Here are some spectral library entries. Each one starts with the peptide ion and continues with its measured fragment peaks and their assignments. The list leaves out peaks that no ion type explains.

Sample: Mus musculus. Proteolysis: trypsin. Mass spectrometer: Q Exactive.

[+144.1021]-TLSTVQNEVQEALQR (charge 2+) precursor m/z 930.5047
145.1080 43 tag ion
175.1190 94 y1
218.1620 73 a1
244.0930 20 int NE
246.1570 100 b1
258.1080 19 int QE
359.2410 60 b2
416.2620 19 y3
428.2620 43 b3-H2O
446.2720 39 b3
487.2980 71 y4
529.3100 78 b4-H2O
547.3210 37 b4
628.3780 38 b5-H2O
744.4000 23 y6
774.4490 27 b6
843.4710 58 y7
972.5120 19 y8
1017.5340 19 b8
1086.5551 53 y9
1196.6080 20 y10-H2O
1197.5861 41 y10-NH3
1214.6121 72 y10
1313.6760 44 y11
1414.7260 33 y12
1501.7660 36 y13
1614.8400 29 y14
Probability correct: 99%

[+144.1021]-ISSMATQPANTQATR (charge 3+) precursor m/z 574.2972
101.0710 10 Q immonium
145.1090 21 tag ion
175.1190 13 y1
258.1930 9 b1
283.1400 9 int PAN
414.2470 23 b3-H2O
432.2570 38 b3
475.2630 8 y4
535.3040 17 a4
545.2880 31 b4-H2O
563.2980 35 b4
576.3110 9 y5
634.3350 38 b5
690.3530 30 y6
717.3720 22 b6-H2O
761.3900 28 y7
841.4200 10 y8-NH3
858.4430 100 y8
Probability correct: 99%

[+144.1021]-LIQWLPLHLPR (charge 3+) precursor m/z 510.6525
110.0710 18 H immonium
145.1080 9 tag ion
159.0910 51 W immonium
175.1190 11 y1
223.1550 7 int LH-CO
251.1500 12 int LH
255.1450 8 y2-NH3
258.1930 13 b1
261.6610 21 y4 2+
272.1710 19 y2
348.2030 15 int PLH
366.7280 7 y6 2+
371.2770 26 b2
385.2550 16 y3
461.2860 10 int LPLH
471.3400 9 a3
499.3360 77 b3
522.3140 39 y4
635.4000 15 y5
657.4210 14 a4
685.4150 24 b4
732.4510 100 y6
798.4980 8 b5
Probability correct: 99%

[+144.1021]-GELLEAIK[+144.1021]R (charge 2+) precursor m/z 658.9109
145.1090 24 tag ion
174.1350 15 a1
175.1190 61 y1
202.1300 22 b1
303.1780 34 a2
331.1730 92 b2
416.2620 30 a3
444.2580 100 b3
447.3160 13 y2
493.8280 11 y7 2+
529.3470 13 a4
557.3420 35 b4
560.4000 11 y3
571.8550 12 b8 2+
631.4380 60 y4
649.9060 18 precursor-H2O 2+
650.4010 29 precursor-NH3 2+
686.3850 33 b5
743.4530 10 y5-NH3
757.4220 30 b6
760.4800 70 y5
873.5640 73 y6
986.6490 45 y7
1115.6930 25 y8
Probability correct: 99%